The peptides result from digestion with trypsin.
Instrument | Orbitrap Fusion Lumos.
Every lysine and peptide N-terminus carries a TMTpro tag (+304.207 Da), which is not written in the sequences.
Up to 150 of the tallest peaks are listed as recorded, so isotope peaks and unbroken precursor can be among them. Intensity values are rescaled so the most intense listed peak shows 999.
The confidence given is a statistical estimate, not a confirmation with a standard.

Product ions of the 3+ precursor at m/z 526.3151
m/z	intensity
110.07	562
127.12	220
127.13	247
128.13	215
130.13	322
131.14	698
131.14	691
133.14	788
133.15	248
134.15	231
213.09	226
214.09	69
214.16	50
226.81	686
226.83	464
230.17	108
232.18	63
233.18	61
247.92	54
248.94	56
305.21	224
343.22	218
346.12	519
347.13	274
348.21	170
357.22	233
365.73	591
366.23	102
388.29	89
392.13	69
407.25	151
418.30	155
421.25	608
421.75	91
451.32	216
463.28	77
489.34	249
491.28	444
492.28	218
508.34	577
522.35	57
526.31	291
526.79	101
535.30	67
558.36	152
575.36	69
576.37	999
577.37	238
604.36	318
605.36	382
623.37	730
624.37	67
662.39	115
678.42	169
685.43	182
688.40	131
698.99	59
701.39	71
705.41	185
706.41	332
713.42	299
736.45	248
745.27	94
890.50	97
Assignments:
110.07	imm. H
127.12	tag reporter
127.13	tag reporter
128.13	tag reporter
130.13	tag reporter
131.14	tag reporter
131.14	tag reporter
133.14	tag reporter
133.15	tag reporter
134.15	tag reporter
305.21	cleaved tag
348.21	b4-H2O++
357.22	b4++
418.30	b1
421.25	b5++
421.75	b5++ iso1
451.32	y1
489.34	b2
508.34	y2
526.31	precursor+++
535.30	b7++
558.36	b3-H2O
576.37	b3
577.37	b3 iso1
623.37	y3
624.37	y3 iso1
685.43	a4
713.42	b4
736.45	y4
Likeliest peptide: IASHQLN(+0.98)GK
Conf.: 99%
Alternatives: none found
Elemental formula: C57[13C]14H119N15[15N]4O20
Calculated monoisotopic mass: 1575.9230 Da
Share of listed intensity explained: 60%
Bond coverage: 8 of 8
Protein: Adventurous gliding motility protein U (Bd0417, Q6MQP3)
Order taken from the database: none